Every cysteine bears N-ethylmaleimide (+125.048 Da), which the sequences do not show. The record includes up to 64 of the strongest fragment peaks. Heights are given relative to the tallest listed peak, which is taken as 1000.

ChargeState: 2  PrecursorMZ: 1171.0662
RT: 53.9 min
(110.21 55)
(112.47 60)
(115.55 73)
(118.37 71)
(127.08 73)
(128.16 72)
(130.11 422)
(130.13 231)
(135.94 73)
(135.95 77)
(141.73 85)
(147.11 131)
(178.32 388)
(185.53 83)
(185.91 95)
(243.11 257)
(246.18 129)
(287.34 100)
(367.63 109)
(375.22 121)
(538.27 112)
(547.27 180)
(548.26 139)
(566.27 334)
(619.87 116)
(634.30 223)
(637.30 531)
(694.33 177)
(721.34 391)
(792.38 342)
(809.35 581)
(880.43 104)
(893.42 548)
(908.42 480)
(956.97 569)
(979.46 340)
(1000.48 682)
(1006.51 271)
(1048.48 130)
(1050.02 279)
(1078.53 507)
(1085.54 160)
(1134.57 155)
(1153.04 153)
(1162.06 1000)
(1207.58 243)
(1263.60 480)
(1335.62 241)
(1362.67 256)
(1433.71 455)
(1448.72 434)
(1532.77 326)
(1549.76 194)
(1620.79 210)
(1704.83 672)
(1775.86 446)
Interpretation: GNAVSHAGDVAVEQLTASSGDEVK [99%]
Formula: C96H157N29O39
Theoretical neutral mass: 2340.1193 Da
Cleavages seen: 21 of 23
Neutral mass: 2340.118 Da
Marked peaks: 147.11 y1, 243.11 b3, 246.18 y2, 375.22 y3, 538.27 a6, 547.27 y5, 548.26 b6-H2O, 566.27 b6, 634.30 y6, 637.30 b7, 694.33 b8, 721.34 y7, 792.38 y8, 809.35 b9, 880.43 a10, 893.42 y9, 908.42 b10, 956.97 y19^2, 979.46 b11, 1000.48 y20^2, 1006.51 y10, 1048.48 b22^2, 1050.02 y21^2, 1078.53 b12, 1085.54 y22^2, 1134.57 y11, 1162.06 precursor-H2O^2, 1207.58 b13, 1263.60 y12, 1335.62 b14, 1362.67 y13, 1433.71 y14, 1448.72 b15, 1532.77 y15, 1549.76 b16, 1620.79 b17, 1704.83 y17, 1775.86 y18

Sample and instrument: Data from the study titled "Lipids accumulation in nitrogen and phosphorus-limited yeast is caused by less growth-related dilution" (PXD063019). The study covers Yarrowia lipolytica and Rhodotorula toruloides. The sample: strain: IFO0880; material: cells; method: label-free data-dependent acquisition, Orbitrap Fusion Lumos. Proteolysis was carried out with trypsin. Fragment ions were generated by HCD.